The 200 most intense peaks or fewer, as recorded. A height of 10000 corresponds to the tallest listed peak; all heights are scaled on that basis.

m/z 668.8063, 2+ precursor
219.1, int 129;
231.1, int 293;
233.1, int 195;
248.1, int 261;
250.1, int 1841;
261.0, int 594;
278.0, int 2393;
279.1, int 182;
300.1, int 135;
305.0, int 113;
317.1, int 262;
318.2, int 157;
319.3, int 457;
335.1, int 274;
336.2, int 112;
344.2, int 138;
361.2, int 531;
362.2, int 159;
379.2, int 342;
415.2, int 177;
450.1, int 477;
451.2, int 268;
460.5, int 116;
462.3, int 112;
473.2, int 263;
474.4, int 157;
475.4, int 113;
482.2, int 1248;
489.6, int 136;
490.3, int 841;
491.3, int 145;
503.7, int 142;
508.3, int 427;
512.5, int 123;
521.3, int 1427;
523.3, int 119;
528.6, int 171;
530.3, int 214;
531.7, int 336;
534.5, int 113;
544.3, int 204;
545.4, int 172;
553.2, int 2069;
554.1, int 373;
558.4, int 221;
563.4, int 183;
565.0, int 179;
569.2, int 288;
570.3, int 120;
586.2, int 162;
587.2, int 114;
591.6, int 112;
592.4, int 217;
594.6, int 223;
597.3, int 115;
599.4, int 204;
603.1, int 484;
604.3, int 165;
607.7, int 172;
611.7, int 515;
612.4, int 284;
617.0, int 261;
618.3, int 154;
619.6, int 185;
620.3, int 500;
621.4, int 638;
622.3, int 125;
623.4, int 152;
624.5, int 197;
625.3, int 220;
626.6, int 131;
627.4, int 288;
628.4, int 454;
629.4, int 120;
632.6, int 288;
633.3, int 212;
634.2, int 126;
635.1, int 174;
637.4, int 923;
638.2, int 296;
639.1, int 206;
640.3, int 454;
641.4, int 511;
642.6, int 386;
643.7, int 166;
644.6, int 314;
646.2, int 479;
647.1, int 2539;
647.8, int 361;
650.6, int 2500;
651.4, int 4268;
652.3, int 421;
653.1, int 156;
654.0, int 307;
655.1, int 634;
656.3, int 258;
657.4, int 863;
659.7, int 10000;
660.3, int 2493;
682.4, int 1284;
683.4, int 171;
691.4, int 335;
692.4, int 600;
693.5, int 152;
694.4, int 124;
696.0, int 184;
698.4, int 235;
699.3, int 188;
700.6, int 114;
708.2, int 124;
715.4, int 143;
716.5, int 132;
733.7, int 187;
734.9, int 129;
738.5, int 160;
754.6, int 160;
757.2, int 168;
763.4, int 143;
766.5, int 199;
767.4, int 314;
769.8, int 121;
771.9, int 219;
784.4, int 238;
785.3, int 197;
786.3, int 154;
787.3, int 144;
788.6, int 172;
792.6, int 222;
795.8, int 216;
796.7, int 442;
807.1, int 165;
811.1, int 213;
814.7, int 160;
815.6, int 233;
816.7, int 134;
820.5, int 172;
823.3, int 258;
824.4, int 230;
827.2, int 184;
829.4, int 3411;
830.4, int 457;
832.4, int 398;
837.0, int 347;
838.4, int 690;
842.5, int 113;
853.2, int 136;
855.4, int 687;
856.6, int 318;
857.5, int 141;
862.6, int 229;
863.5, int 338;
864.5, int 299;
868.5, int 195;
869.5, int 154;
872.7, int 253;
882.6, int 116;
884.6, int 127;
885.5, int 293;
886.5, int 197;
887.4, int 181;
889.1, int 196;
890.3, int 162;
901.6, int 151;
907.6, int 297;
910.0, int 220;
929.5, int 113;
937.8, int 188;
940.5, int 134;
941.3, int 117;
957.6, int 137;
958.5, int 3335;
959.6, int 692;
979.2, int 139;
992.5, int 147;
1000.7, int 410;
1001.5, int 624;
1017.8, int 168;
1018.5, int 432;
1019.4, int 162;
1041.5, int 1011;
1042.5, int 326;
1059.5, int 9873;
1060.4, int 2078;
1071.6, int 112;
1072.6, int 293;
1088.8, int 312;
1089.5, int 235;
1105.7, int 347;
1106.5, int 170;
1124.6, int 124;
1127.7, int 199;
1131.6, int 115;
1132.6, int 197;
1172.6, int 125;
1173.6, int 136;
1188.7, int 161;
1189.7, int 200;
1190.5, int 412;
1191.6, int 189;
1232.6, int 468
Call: NYTEFEAYATK
ID confidence: 99%
PTMs: none | Monoisotopic mass: 1335.5983 Da | Backbone bonds with an ion: 9 of 10 | Protein: Alpha-D-xyloside xylohydrolase (SAMN02745229_02850, A0A1M5ZZU1) | Protein positions: 193-203 | Organism: Butyrivibrio fibrisolvens
Ions assigned:
m/z 231.1: y2-NH3
m/z 248.1: y2
m/z 250.1: a2
m/z 261.0: b2-NH3
m/z 278.0: b2
m/z 319.3: y3
m/z 361.2: b3-H2O
m/z 379.2: b3
m/z 482.2: y4
m/z 490.3: b4-H2O
m/z 491.3: b4-H2O isotope
m/z 508.3: b4
m/z 521.3: y9-H2O++
m/z 553.2: y5
m/z 554.1: y5 isotope
m/z 637.4: b5-H2O
m/z 655.1: b5
m/z 656.3: b5 isotope
m/z 659.7: precursor-H2O++
m/z 682.4: y6
m/z 683.4: y6 isotope
m/z 784.4: b6
m/z 829.4: y7
m/z 830.4: y7 isotope
m/z 838.4: b7-NH3
m/z 855.4: b7
m/z 856.6: b7 isotope
m/z 958.5: y8
m/z 959.6: y8 isotope
m/z 1001.5: b8-NH3
m/z 1018.5: b8
m/z 1019.4: b8 isotope
m/z 1041.5: y9-H2O
m/z 1059.5: y9
m/z 1060.4: y9 isotope
m/z 1089.5: b9
m/z 1190.5: b10
m/z 1191.6: b10 isotope

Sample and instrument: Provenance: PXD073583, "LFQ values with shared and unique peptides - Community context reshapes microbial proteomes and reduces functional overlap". The sample: medium: YCFA medium. Digestion enzyme: trypsin. Fragmentation = CID. The fragment scans are low resolution (about ±0.5 m/z).